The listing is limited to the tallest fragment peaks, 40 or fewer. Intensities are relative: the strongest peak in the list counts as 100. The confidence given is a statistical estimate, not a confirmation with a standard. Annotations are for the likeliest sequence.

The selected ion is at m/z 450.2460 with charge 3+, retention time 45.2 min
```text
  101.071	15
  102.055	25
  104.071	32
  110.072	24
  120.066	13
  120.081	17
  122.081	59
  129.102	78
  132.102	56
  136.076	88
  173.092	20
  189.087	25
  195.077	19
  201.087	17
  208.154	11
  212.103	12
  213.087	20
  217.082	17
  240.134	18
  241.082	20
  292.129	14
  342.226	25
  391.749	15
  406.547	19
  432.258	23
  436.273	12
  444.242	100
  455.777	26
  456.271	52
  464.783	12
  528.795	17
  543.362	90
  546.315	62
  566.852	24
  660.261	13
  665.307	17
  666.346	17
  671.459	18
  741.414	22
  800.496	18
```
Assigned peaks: 101.071 (a1) | 102.055 (imm(E)) | 132.102 (y1) | 136.076 (imm(Y)) | 241.082 (b2-17) | 292.129 (int(YQ)) | 391.749 (y7-18^2) | 444.242 (prec-18^3) | 455.777 (y8-18^2) | 456.271 (y8-17^2) | 464.783 (y8^2) | 543.362 (y5) | 546.315 (y9^2) | 660.261 (b5-18) | 671.459 (y6) | 800.496 (y7)
Rank 1: QEYQEKGVRVL
Confidence: confident, 99%
Modified residues: none; Calculated monoisotopic mass: 1347.7147 Da; Precursor mass error: +1.1 ppm; Matched intensity: 53%; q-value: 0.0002; Order not fixed by the main ion series: Q1-E2, G7-V10

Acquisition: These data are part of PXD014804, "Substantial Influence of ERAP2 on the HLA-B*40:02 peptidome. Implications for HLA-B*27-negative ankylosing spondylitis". Sample: Homo sapiens. Sample details: strain: HMy2.C1R transfected with HLA-B*40:02; material: B lymphoblastoid cells; extract: HLA class I-bound peptides (W6/32 immunoaffinity, acid elution). Note that the peptides were measured with no protease digestion. Measured on Q Exactive (HCD).